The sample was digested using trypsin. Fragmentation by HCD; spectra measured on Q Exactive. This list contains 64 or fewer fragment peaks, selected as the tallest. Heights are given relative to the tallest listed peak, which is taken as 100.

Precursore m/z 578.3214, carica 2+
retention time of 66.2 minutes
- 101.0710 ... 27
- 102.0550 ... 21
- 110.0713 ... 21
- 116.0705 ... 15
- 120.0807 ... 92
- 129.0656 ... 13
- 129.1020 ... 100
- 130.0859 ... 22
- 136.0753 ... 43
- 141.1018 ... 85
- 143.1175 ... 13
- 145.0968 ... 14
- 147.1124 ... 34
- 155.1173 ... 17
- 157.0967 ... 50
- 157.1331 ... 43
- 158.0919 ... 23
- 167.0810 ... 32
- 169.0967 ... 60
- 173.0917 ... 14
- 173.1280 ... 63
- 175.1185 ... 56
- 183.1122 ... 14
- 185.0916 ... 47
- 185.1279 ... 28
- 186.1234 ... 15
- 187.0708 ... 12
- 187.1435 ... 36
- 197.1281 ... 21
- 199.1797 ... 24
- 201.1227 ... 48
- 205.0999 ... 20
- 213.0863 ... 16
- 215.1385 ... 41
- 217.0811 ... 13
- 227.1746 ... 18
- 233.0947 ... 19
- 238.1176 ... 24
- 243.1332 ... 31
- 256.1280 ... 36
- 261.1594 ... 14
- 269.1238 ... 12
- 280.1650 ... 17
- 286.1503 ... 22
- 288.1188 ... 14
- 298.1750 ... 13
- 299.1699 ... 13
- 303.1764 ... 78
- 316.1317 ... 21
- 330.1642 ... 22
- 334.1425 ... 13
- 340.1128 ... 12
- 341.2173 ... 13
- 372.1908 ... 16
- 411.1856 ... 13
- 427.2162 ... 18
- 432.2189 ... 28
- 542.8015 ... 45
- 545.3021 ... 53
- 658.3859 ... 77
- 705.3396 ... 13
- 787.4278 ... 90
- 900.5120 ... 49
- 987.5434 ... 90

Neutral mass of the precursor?
Mass (neutral) 1154.628 Da, computed as (m/z − 1.00728) × 2.

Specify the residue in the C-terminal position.
Arginine [R].

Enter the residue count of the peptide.
Residue count: 10.

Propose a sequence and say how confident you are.
APSLEILEQR (0.99)

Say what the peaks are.
175.1185  y1 +R
303.1764  y2 +Q
432.2189  y3 +E
545.3021  y4 +L
658.3859  y5 +I
787.4278  y6 +E
900.5120  y7 +L
987.5434  y8 +S
542.8015  y9++ +P
169.0967  b2 +AP
256.1280  b3 +S
158.0919  y1-NH3
286.1503  y2-NH3
238.1176  b3-H2O
141.1018  a2
280.1650  internal-PSL-H2O
298.1750  internal-PSL
330.1642  internal-SLE
427.2162  internal-PSLE
101.0710  immonium Q
102.0550  immonium E

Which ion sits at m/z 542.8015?
It is y9++ at m/z 542.8015: the last 9 residues (PSLEILEQR), charge 2+.

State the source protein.
guanylate kinase (Bma-guk-1, A0A7I4KJD2), residues 132 to 141.

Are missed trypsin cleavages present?
The peptide contains none.

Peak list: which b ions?
b2 and b3.